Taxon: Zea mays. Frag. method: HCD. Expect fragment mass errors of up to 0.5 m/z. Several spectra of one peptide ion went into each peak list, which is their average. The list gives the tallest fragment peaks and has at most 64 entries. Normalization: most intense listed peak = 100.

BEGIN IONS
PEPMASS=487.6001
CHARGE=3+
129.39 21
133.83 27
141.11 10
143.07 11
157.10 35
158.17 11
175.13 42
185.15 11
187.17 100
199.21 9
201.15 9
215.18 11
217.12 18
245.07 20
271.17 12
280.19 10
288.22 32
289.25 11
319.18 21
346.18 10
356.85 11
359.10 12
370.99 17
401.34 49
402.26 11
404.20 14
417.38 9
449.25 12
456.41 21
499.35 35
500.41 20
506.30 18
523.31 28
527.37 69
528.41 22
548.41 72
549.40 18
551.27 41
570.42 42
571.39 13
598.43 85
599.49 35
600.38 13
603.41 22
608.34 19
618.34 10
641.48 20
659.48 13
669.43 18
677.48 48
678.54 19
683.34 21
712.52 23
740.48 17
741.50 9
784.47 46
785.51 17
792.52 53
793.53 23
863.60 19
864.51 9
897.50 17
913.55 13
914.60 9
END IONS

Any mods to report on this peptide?
No, none to report.

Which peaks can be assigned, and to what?
175.13: y1 +R
288.22: y2 +L
401.34: y3 +L
548.41: y4 +F
677.48: y5 +E
792.52: y6 +D
863.60: y7 +A
456.41: b4
527.37: b5 +A
598.43: b6 +A
669.43: b7 +A
784.47: b8 +D
913.55: b9 +E
157.10: y1-H2O
659.48: y5-H2O
402.26: y3+i
528.41: b5+i
549.40: y4+i
599.49: b6+i
678.54: y5+i
785.51: b8+i
793.53: y6+i
864.51: y7+i
914.60: b9+i

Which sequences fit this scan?
RELGAAADEFLLR
Conf.: 99%